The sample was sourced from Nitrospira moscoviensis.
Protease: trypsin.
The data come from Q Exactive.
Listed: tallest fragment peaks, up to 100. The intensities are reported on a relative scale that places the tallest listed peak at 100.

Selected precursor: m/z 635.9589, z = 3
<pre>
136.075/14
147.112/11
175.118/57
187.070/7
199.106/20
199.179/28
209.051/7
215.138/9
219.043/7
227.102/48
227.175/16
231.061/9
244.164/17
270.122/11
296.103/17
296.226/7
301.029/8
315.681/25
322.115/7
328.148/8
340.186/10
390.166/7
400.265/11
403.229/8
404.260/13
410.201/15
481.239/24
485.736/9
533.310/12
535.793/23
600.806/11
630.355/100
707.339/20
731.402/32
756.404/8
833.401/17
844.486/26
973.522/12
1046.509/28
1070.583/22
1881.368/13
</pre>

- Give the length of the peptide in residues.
  It has 16 residues.

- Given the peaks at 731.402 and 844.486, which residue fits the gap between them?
  Gap: 113.084 | Match: leucine or isoleucine (L/I) | Residue mass: 113.084

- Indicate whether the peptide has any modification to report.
  Yes, this peptide carries oxidation on M3.

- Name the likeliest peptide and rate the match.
  QWM(ox)DDGSPELTPETKR (confident)

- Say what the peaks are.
  y5 at 630.355, y1 at 175.118, int(PE) at 227.102, y6 at 731.402, y7 at 844.486, y5^2 at 315.681, y9^2 at 535.793, y9 at 1070.583, int(TP) at 199.106, y3 at 404.260, y8 at 973.522, int(PEL) at 340.186, int(DD) at 231.061, int(LT) at 215.138, int(TPE) at 328.148

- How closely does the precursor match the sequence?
  Theoretical m/z = 635.9598, thus error = -1.3 ppm.

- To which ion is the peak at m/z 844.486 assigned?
  m/z 844.486 is assigned as y7, that is, the last 7 residues (LTPETKR), charge 1+.

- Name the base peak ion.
  The ion y5 gives the peak at m/z 630.355; it corresponds to the last 5 residues (PETKR), charge 1+.